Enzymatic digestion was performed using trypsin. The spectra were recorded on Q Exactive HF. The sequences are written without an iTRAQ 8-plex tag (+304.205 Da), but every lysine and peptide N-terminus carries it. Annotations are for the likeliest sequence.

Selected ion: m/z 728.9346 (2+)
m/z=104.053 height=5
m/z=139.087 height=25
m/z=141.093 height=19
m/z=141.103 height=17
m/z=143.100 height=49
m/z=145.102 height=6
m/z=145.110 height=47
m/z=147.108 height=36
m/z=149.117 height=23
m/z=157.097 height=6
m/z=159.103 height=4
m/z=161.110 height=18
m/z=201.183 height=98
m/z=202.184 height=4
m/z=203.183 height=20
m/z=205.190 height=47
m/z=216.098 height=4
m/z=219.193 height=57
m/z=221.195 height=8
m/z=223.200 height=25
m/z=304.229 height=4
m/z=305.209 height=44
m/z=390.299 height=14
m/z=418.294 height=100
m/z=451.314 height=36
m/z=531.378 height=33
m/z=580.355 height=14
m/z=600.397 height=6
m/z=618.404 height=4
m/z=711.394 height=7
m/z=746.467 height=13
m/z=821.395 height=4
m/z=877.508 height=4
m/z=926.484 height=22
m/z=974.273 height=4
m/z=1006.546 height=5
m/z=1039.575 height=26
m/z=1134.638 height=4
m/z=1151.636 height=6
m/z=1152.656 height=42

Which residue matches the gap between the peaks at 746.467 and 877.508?
The gap equals 131.041 and corresponds to methionine (M), which has a residue mass of 131.040.

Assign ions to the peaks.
{"b1": 418.294, "whole tag": 305.209, "y1": 451.314, "b2": 531.378, "y6": 1039.575, "y5": 926.484, "y2": 580.355, "a1": 390.299, "b4": 746.467, "y3": 711.394, "b3-H2O": 600.397, "b6": 1006.546, "imm. M": 104.053, "b5": 877.508, "b3": 618.404}

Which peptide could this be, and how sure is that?
ILSQMEK
ID confidence: almost certain, 99%

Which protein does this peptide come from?
Aspartate aminotransferase (A0A3Q1FHN3), residues 281 to 287 (not unique: other genes encoding it, 2).

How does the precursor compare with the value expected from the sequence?
theoretical_mz=728.9363; error=-2.3 ppm.